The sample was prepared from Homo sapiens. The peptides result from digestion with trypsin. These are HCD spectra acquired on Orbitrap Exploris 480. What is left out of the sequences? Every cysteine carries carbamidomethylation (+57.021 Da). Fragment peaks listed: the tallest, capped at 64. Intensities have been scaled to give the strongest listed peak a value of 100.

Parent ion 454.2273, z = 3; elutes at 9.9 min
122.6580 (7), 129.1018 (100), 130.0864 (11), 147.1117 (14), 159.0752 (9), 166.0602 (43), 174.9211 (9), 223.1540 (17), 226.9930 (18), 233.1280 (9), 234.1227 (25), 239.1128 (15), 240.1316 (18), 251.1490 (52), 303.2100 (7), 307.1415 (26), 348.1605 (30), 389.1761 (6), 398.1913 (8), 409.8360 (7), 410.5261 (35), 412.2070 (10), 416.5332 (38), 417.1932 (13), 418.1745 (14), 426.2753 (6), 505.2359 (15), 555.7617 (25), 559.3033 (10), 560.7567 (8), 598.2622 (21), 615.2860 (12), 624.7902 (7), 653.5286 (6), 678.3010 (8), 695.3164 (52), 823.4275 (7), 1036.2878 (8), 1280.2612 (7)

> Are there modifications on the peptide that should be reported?
Negative.

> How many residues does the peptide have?
11 residues long.

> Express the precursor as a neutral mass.
Taking the proton mass 1.00728 off the m/z and then multiplying by 3 gives 1359.660 Da.

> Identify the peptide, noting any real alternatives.
IHTGEKPYQCK
Reliability: 90%
Next best: LHTGEKPYQCK (confidence 5%)
These differ only by I and L, which have the same mass.

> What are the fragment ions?
129.1018	y1-18
130.0864	y1-17
147.1117	y1
159.0752	internal TG
223.1540	a2
239.1128	internal HT
251.1490	b2
307.1415	y2
348.1605	y5^2+
389.1761	internal PYQ
412.2070	y6^2+
416.5332	y10^3+
418.1745	y3-17
505.2359	y8^2+
555.7617	y9^2+
598.2622	y4
615.2860	y10-18^2+
695.3164	y5